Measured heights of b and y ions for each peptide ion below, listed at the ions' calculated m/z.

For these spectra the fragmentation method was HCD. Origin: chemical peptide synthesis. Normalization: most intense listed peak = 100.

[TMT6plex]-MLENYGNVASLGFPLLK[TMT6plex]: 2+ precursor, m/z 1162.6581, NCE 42
361.211, 100 b1
376.276, 90 y1
474.295, 56 b2
489.360, 51 y2
602.444, 7 y3
603.337, 75 b3
699.497, 96 y4
717.380, 71 b4
846.565, 10 y5
880.444, 23 b5
903.586, 16 y6
937.465, 24 b6
1016.671, 9 y7
1051.508, 53 b7
1103.703, 5 y8
1150.576, 18 b8
1174.740, 3 y9
1221.614, 14 b9
1308.646, 8 b10
1421.730, 3 b11

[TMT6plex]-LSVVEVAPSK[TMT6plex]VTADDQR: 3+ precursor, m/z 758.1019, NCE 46
175.119, 20 y1
303.178, 100 y2
343.254, 20 b1
418.204, 11 y3
430.286, 33 b2
529.355, 26 b3
533.231, 1 y4
604.269, 1 y5
628.423, 17 b4
705.316, 2 y6
757.466, 21 b5
804.385, 1 y7
856.534, 4 b6
927.571, 2 b7
1345.727, 1 y10

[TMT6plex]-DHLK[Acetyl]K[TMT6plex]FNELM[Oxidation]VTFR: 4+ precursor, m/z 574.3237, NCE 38
175.119, 26 y1
241.632, 21 b2++
298.174, 6 b3++
322.187, 12 y2
335.173, 1 y5++
345.197, 36 b1
374.906, 66 b5+++
383.226, 30 b4++
423.235, 38 y3
423.929, 21 b6+++
461.943, 67 b7+++
482.256, 100 b2
504.957, 82 b8+++
522.303, 52 y4
542.652, 12 b9+++
561.855, 35 b5++
591.664, 2 b10+++
595.340, 24 b3
635.390, 14 b6++
669.339, 24 y5
692.411, 22 b7++
756.932, 29 b8++
765.446, 9 b4
813.474, 4 b9++
850.474, 2 y11++
911.466, 3 y7
1025.508, 2 y8

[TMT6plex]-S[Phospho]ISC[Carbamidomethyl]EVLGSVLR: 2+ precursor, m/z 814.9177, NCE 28
175.119, 97 y1
288.203, 16 y2
387.271, 12 y3
397.169, 100 b1
510.253, 11 b2
531.325, 50 y5
644.409, 44 y6
743.477, 47 y7
872.520, 21 y8
886.358, 22 b5
985.426, 27 b6
1032.551, 32 y9
1098.510, 20 b7
1119.583, 68 y10
1155.532, 11 b8
1232.667, 56 y11
1454.716, 12 b11

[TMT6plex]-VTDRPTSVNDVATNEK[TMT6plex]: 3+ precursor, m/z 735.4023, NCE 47
329.239, 52 b1
351.211, 11 b4++
376.276, 65 y1
430.286, 22 b2
493.777, 6 b7++
505.318, 28 y2
543.311, 4 b8++
545.313, 70 b3
600.333, 14 b9++
619.361, 25 y3
657.846, 100 b10++
701.414, 7 b4
707.380, 8 b11++
720.409, 21 y4
791.446, 25 y5
890.514, 8 y6
1005.541, 4 y7
1199.658, 4 b9
1314.685, 15 b10

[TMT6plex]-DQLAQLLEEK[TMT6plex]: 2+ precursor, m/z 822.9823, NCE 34
345.197, 90 b1
376.276, 87 y1
473.256, 94 b2
505.318, 68 y2
586.340, 84 b3
634.361, 61 y3
657.377, 69 b4
747.445, 70 y4
785.435, 100 b5
860.529, 54 y5
898.520, 66 b6
988.588, 38 y6
1011.604, 36 b7
1059.625, 55 y7
1140.646, 28 b8
1172.709, 18 y8
1269.689, 18 b9
1300.767, 15 y9